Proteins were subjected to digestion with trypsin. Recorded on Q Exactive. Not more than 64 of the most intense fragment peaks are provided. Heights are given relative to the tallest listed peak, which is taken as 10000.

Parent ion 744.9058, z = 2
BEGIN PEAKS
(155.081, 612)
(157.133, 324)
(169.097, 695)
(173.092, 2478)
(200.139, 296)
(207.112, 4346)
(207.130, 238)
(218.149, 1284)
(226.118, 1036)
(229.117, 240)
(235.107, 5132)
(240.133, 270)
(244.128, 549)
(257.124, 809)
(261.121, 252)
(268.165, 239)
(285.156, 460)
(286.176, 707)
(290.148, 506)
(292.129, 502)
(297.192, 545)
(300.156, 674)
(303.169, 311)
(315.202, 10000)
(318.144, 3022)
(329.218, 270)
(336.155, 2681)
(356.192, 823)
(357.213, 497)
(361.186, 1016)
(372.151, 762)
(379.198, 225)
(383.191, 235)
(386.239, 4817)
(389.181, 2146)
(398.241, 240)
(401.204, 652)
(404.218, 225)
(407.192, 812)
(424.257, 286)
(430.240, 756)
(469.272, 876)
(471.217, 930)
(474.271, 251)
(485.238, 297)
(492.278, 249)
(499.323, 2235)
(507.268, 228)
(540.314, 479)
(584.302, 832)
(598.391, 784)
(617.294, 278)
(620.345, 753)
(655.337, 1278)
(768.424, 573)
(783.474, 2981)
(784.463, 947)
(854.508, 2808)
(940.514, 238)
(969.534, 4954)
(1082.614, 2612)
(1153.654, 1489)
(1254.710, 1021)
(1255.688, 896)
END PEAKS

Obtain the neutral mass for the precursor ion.
With 1.00728 as the proton mass, (m/z − 1.00728) × 2 = 1487.797 Da.

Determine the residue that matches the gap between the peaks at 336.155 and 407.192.
A difference of 71.037 is observed; it matches alanine (A), residue mass 71.037.

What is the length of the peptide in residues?
15 residues.

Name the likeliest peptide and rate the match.
YATALDAGQVLAPAK [secure, 99%]

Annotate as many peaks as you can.
315.202 y3; 235.107 b2; 969.534 y10; 386.239 y4; 207.112 a2; 318.144 b3-H2O; 783.474 y8; 854.508 y9; 336.155 b3; 1082.614 y11; 173.092 internal-AT; 499.323 y5; 389.181 b4-H2O; 1153.654 y12; 218.149 y2; 226.118 internal-ATA-H2O; 1254.710 y13; 356.192 internal-AGQV; 407.192 b4; 257.124 internal-AGQ; 598.391 y6; 372.151 internal-DAGQ; 286.176 internal-TAL; 169.097 internal-AP; 300.156 internal-ALD; 401.204 internal-TALD; 155.081 internal-AT-H2O; 244.128 internal-ATA; 297.192 y3-H2O; 357.213 internal-ATAL; 285.156 internal-GQV; 200.139 y2-H2O; 617.294 b6-H2O; 240.133 internal-APA; 229.117 internal-LD; 398.241 internal-GQVL; 268.165 internal-TAL-H2O; 379.198 a4

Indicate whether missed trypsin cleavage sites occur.
No.

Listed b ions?
b2, b3 and b4.